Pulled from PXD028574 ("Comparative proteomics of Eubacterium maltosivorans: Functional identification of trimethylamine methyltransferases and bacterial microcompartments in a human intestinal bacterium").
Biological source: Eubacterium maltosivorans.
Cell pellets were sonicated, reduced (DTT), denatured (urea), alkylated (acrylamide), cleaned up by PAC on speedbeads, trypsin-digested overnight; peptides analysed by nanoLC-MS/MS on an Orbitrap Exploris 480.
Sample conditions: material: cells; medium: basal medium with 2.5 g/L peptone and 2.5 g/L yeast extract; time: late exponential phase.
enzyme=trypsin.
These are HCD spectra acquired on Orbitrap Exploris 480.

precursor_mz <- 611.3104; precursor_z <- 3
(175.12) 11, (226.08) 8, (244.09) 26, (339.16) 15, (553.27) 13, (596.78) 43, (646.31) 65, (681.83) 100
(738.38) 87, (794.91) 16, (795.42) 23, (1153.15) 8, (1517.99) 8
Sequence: ENILAVSEEEDSRGKR [90%]
PTMs: none
Molecular formula: C74H126N24O30
Precursor mass error: +1.2 ppm
Backbone bonds with an ion: 7 of 15
Protein: Small ribosomal subunit protein uS3 (rpsC, A0A4P9C8C9)
Species: Eubacterium maltosivorans
Measured neutral mass: 1830.909 Da
Order not shown by the fragments: E1-N2, E8-K15
Peaks accounted for:
- 681.83: y12++
- 738.38: y13++
- 646.31: y11++
- 596.78: y10++
- 244.09: b2
- 795.42: y14++ M+1
- 794.91: y14++
- 339.16: b3-H2O
- 553.27: y9++
- 175.12: y1
- 226.08: b2-H2O